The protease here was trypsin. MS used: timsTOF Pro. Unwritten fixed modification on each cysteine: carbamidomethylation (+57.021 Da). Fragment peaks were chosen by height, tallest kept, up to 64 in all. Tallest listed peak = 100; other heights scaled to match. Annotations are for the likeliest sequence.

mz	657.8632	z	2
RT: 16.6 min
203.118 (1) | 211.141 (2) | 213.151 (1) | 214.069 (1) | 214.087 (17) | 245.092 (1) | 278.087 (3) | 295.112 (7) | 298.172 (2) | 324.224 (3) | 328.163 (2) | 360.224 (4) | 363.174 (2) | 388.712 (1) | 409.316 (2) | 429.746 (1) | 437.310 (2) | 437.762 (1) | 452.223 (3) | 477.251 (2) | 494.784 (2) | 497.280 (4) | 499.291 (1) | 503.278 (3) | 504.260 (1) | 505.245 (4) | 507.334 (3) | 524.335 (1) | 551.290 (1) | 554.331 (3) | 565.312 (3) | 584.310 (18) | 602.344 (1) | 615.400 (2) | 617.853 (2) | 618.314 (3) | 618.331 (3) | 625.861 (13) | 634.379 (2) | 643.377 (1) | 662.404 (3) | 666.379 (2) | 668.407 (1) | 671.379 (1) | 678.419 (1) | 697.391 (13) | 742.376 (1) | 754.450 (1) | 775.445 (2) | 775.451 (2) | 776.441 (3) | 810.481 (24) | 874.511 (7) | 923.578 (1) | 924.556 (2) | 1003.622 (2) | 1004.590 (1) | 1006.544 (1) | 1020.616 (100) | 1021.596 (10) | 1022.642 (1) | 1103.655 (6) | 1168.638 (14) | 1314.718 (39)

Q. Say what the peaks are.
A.
* 211.141 = internal-PL
* 245.092 = internal-M[Oxidation]P
* 295.112 = b2
* 324.224 = internal-PLL
* 328.163 = b3-CH4SO
* 360.224 = y3
* 437.310 = internal-PLLL
* 452.223 = internal-LSHN
* 477.251 = a4
* 497.280 = y4
* 505.245 = b4
* 554.331 = b5-CH4SO
* 584.310 = y5
* 618.331 = b5
* 625.861 = p-CH4SO 2+
* 697.391 = y6
* 754.450 = b7-CH4SO
* 810.481 = y7
* 923.578 = y8
* 1020.616 = y9
* 1103.655 = y10-CH4SO
* 1168.638 = b10
* 1314.718 = p

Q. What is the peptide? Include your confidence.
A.
  FM[Oxidation]PLLLSHNVK - 99%

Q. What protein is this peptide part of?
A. Verru_Chthon cassette protein A (Amuc_0172, B2ULX2), residues 492 to 502.

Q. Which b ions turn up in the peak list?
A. b2, b4, b5 and b10.